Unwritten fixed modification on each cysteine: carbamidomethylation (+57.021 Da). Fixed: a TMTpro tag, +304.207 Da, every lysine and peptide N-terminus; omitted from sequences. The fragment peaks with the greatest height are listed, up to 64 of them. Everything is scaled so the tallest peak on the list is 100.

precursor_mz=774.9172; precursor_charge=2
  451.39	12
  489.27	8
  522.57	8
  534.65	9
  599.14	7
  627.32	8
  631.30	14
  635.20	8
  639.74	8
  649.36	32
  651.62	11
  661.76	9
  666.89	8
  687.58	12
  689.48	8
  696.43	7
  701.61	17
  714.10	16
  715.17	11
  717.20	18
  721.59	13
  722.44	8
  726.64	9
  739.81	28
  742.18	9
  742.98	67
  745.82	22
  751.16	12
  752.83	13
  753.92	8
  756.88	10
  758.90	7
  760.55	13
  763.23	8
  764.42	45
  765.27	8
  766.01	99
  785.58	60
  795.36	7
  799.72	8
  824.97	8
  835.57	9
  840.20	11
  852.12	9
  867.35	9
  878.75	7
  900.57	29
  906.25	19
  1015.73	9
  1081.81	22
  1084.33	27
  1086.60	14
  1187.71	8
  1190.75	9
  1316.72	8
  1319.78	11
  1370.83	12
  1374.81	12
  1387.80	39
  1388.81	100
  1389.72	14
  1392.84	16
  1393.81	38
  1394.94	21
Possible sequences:
  GTADDAAAVNALR: secure, 99%
Mods: only the fixed ones | Intensity explained: 30% | Bonds covered: 7 of 12 | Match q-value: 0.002 | Protein: MarR family transcriptional regulator (DEJ46_17170, A0A5P2ARG9) | Location: 7-19 | Specificity: one end was not made by the enzyme
Fragment matches:
785.58 → y8
900.57 → y9
1086.60 → y11
1187.71 → y12
649.36 → b4
764.42 → b5
835.57 → b6
1190.75 → b10
1374.81 → b12
696.43 → y7-18
631.30 → b4-18
766.01 → precursor-18^2
765.27 → b5+i

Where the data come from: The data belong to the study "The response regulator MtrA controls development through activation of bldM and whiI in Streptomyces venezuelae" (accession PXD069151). The material is from Streptomyces venezuelae. The study asks how the response regulator MtrA controls development in Streptomyces venezuelae, whose deletion mutant is bald on R2YE but sporulates on MYM agar. Wild-type and mtrA deletion strains were grown on MYM or R2YE (without glucose) agar and compared by TMT-multiplexed proteomics. Sample conditions: strain: NRRL B-65442; material: mycelium from agar colonies; time: 5 days; mixed channels: wild type and mtrA deletion, each on MYM agar and R2YE agar; genome: NZ_CP018074.1. Protein cleavage by trypsin. The instrument was Orbitrap Eclipse, and the fragmentation method was CID. Fragment m/z values are accurate only to about 0.5.